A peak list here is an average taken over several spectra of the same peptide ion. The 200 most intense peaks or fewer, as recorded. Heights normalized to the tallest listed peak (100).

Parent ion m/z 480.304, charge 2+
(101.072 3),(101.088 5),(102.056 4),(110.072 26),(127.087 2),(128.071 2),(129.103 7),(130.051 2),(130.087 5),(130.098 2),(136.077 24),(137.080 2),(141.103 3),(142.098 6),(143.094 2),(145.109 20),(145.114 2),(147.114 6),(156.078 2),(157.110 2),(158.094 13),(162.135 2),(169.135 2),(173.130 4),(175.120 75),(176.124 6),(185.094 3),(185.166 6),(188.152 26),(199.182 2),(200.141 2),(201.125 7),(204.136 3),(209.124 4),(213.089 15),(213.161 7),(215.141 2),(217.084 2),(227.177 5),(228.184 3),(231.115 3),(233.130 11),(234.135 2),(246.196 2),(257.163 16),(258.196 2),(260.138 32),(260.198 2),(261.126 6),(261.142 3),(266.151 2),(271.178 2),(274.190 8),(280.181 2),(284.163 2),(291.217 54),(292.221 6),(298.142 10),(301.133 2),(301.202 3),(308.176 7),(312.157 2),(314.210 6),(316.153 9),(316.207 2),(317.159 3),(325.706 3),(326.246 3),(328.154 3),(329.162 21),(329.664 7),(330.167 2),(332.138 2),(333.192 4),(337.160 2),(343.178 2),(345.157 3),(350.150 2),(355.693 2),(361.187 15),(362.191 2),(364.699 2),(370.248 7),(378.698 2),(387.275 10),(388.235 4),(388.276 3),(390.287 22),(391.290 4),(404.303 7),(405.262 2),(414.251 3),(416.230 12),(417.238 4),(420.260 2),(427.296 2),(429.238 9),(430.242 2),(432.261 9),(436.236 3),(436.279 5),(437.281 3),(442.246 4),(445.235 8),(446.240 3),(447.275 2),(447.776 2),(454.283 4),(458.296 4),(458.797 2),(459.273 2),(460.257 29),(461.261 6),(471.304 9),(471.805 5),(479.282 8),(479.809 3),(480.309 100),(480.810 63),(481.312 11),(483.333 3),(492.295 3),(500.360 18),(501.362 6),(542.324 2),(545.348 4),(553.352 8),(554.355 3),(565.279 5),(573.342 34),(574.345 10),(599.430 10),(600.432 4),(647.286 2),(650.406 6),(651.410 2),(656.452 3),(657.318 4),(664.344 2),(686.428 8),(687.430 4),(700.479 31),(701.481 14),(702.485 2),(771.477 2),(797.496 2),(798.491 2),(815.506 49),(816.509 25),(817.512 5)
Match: (itraq4)-DTVLLVR (prob. 0.99)
PTMs: an iTRAQ 4-plex tag on the N-terminus | Elemental formula: C40[13C]3H78N11[15N]O12 | Monoisotopic mass: 958.5933 Da | Explained intensity: 49% | Backbone bonds with an ion: 6 of 6 | Order not shown by the fragments: none
Ions assigned:
prec^2+ 480.309
y1 175.120
prec^2+ M+1 480.810
b4 573.342
b1 260.138
y6 700.479
b3 460.257
tag ion 145.109
y4 500.360
y2-NH3 257.163
b2 361.187
y6 M+1 701.481
y1-NH3 158.094
prec^2+ M+2 481.312
y5 599.430
y3 387.275
b4 M+1 574.345
a3 432.261
prec-H2O^2+ 471.304
b5 686.428
y2 274.190
y3-NH3 370.248
y4 M+1 501.362
TVL internal 314.210
y1 M+1 176.124
b3 M+1 461.261
prec-H2O^2+ M+1 471.805
a4 545.348
b3-H2O 442.246
y5 M+1 600.432
a2 333.192
b5 M+1 687.430
y3 M+1 388.276
y4-NH3 483.333
VLL internal 326.246
b1 M+1 261.142
b2-H2O 343.178
TVLL internal 427.296
b2 M+1 362.191
y1-H2O 157.110
y6 M+2 702.485

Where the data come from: The sample originates from Plasmodium falciparum. Fragmentation | HCD.